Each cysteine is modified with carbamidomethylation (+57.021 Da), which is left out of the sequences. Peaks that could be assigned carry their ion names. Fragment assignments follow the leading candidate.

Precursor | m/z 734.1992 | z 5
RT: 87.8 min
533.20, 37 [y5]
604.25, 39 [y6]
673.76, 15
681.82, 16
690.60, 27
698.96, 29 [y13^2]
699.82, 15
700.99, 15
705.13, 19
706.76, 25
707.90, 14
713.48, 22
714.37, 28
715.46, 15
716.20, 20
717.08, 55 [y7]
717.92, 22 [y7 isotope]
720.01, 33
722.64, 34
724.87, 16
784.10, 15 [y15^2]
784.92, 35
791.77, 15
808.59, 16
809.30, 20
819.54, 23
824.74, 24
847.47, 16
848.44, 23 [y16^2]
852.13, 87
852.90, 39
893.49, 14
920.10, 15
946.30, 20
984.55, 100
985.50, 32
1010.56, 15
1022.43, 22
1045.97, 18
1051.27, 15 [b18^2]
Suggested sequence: VYIEQFEPDASKHELDAQVALKPLIDLALSVSK, 0.90
PTMs: none
Theoretical neutral mass: 3665.9556 Da
Precursor error: +1.1 ppm
Bond coverage: 6 of 32
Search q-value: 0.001
Measured neutral mass: 3665.960 Da
Order not fixed by the main ion series: V1-A17, V19-A20, L21-D26, L29-K33

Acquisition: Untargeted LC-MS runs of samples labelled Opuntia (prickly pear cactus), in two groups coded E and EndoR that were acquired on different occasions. Digestion enzyme: trypsin. The peptide ions were fragmented by CID. The fragment scans are low resolution (about ±0.5 m/z).